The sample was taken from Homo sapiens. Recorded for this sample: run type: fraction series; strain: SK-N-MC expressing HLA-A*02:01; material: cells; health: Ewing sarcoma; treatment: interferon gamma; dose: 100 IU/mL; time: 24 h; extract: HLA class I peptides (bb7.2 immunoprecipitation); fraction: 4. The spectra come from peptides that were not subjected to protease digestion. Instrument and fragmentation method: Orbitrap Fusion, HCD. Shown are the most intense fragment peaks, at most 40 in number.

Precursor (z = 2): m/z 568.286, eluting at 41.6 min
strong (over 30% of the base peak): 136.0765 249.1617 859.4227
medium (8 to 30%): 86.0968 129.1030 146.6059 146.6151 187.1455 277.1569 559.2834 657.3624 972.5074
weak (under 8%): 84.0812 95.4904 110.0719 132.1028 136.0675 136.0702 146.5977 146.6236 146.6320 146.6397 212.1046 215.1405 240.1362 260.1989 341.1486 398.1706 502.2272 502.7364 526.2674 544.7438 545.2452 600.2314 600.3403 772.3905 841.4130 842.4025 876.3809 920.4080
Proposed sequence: YLSDGPNEKI
Reliability: secure
Modifications: none
Formula: C50H78N12O18
Theoretical neutral mass: 1134.5557 Da
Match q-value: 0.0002
Organism: Homo sapiens
Marked peaks: [(84.0812, "imm K-NH3"), (86.0968, "imm L/I"), (132.1028, "y1"), (136.0765, "imm Y"), (212.1046, "int. PN"), (249.1617, "a2"), (260.1989, "y2"), (277.1569, "b2"), (341.1486, "int. PNE"), (398.1706, "int. GPNE"), (559.2834, "precursor-H2O^2"), (600.3403, "y5"), (657.3624, "y6"), (772.3905, "y7"), (841.4130, "y8-H2O"), (842.4025, "y8-NH3"), (859.4227, "y8"), (876.3809, "b8"), (972.5074, "y9")]